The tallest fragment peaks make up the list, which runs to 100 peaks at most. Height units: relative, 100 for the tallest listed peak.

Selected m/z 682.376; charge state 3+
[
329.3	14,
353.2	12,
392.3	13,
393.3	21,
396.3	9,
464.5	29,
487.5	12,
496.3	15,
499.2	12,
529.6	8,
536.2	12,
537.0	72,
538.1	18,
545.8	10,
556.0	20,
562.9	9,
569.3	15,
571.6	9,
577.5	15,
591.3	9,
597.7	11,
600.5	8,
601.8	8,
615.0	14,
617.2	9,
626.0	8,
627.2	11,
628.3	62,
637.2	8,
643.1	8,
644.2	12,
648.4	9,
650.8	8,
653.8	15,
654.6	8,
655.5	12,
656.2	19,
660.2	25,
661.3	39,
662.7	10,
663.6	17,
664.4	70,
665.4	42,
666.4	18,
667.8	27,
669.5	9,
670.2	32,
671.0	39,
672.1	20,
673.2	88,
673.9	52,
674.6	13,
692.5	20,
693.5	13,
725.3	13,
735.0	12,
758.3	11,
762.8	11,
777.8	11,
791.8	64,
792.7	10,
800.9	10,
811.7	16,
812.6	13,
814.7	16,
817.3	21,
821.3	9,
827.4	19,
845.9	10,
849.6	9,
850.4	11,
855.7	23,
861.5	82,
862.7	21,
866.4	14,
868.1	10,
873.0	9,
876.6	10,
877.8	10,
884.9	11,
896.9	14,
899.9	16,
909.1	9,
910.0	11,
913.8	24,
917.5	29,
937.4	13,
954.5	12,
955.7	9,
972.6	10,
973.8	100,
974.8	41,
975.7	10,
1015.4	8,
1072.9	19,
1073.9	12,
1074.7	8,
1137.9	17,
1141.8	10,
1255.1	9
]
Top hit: VILQDFTGVPALVDLAAM(+15.99)R 99%
Mods: oxidation on M18; Molecular formula: C92H153N23O27S; Precursor neutral mass: 2044.106 Da; Order not fixed by the main ion series: V1-T7, G8-V9, M18-R19
Fragment matches:
- y3+, 393.3
- y4+, 464.5
- y5+, 577.5
- y6+, 692.5
- y10++, 537.0
- y12++, 615.0
- b9++, 487.5
- b10++, 536.2
- b11+, 1141.8
- b11++, 571.6
- b12++, 628.3
- b14++, 735.0
- b16++, 827.4
- b17++, 862.7
- b15++ or y7+, 791.8
- y18++ or b9+, 973.8

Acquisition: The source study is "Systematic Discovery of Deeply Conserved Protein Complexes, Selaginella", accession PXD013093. Material from Selaginella moellendorffii was analysed. Sample details: run type: fraction series; material: green tissue; extract: native protein extract, size exclusion chromatography; fraction: SEC fraction 12. Peptides were generated by digestion with trypsin. Which instrument? Orbitrap Fusion Lumos. Fragments were measured at unit resolution, so match them within 0.5 m/z.